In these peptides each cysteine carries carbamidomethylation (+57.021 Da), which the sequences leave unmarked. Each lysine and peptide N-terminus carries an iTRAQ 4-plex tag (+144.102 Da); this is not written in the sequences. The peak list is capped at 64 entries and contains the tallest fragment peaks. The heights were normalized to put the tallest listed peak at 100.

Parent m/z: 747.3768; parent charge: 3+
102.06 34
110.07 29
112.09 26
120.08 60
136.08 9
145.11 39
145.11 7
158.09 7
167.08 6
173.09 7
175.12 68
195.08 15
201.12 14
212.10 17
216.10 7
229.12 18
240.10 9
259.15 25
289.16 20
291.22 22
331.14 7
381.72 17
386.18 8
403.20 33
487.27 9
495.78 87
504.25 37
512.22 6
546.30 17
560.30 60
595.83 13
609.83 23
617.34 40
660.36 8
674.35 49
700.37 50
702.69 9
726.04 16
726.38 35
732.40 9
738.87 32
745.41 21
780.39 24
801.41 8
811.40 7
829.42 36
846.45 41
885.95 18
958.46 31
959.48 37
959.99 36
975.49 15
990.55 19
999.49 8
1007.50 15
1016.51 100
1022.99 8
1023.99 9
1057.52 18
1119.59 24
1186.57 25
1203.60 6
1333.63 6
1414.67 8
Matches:
- NFSLRIDEVEEM[+15.9949]LTNNR [0.99]
Modifications: oxidation on M12; Formula: C91[13C]3H154N27[15N]O33S; Mass error: +2.7 ppm; Intensity explained: 65%; Cleavages seen: 12 of 16; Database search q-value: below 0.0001; Observed mass: 2239.109 Da
Ions assigned: {"102.06": "E immonium", "112.09": "R-NH3 immonium", "120.08": "F immonium", "145.11": "whole tag", "158.09": "y1-NH3+", "175.12": "y1+", "201.12": "int. SL", "216.10": "int. TN", "229.12": "int. ID", "259.15": "b1+", "289.16": "y2+", "381.72": "b5++", "386.18": "y3-NH3+", "403.20": "y3+", "487.27": "b7-NH3++", "495.78": "b7++", "504.25": "y4+", "560.30": "b8++", "609.83": "b9++", "617.34": "y5+", "674.35": "b10++", "700.37": "y6-CH4SO+", "726.04": "precursor-CH4SO+++", "726.38": "precursor-CH4SO+++ isotope", "738.87": "b11++", "745.41": "b5-NH3+", "829.42": "y7-CH4SO+", "958.46": "y8-CH4SO+", "990.55": "b7+", "1057.52": "y9-CH4SO+", "1119.59": "b8+", "1186.57": "y10-CH4SO+", "1414.67": "y12-CH4SO+"}

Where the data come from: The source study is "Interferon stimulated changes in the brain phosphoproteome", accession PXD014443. The biological source of the sample is Mus musculus. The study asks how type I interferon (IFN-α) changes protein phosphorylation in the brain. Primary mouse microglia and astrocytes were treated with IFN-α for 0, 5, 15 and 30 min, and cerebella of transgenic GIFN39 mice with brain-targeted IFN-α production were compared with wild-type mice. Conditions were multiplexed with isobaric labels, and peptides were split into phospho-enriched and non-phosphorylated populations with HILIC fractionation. Sample conditions: material: primary astrocytes; extract: singly phosphorylated peptides; fraction: 2. The protease used was trypsin. Instrument | Q Exactive.